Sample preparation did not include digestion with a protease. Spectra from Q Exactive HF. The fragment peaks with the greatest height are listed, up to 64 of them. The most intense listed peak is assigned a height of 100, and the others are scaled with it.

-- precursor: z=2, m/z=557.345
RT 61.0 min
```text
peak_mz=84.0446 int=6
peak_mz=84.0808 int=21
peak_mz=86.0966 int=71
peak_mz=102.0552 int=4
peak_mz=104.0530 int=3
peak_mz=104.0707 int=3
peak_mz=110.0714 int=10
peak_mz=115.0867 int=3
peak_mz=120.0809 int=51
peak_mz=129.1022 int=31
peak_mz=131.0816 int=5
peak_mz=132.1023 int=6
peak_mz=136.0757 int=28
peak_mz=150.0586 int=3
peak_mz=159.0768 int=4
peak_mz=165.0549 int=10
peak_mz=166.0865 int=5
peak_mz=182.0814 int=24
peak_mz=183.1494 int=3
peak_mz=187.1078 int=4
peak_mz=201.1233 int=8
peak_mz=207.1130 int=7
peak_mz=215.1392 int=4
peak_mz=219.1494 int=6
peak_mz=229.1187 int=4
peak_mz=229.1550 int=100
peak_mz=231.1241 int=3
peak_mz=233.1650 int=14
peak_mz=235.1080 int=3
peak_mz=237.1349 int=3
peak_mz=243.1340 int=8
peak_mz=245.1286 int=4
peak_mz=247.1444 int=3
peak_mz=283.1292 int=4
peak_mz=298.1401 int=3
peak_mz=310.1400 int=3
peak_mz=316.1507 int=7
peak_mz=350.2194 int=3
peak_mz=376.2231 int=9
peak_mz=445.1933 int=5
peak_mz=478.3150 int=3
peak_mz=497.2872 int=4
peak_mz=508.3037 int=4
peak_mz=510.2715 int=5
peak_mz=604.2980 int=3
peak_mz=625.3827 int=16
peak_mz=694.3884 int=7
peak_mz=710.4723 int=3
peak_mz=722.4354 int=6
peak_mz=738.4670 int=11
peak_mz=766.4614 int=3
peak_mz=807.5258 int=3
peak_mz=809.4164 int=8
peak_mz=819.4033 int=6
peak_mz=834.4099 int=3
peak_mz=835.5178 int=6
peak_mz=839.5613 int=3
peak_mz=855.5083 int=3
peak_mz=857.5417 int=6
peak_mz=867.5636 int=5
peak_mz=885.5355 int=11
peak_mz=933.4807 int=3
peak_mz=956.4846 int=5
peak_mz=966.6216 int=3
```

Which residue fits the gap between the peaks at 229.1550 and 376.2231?
Spacing 147.0681 -> phenylalanine (F), residue mass 147.0684.

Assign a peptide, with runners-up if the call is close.
FIKHVLFPL - 0.99

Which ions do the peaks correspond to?
y1 +L (132.1023), y2 +P (229.1550), y3 +F (376.2231), y8 (966.6216), b5 (625.3827), b6 +L (738.4670), b7 +F (885.5355), b4-H2O (508.3037), a2 (233.1650), a6 (710.4723), a7 (857.5417), HV internal (237.1349), FP internal (245.1286), HVL internal (350.2194), IKHV internal (478.3150), HVLF internal (497.2872), Imm-K-NH3 (84.0808), Imm-L/I (86.0966), Imm-H (110.0714), Imm-F (120.0809)

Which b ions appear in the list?
b5, b6 and b7.

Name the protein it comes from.
Tyrosine--tRNA ligase, cytoplasmic (YARS1, P54577, Homo sapiens), residues 263 to 271.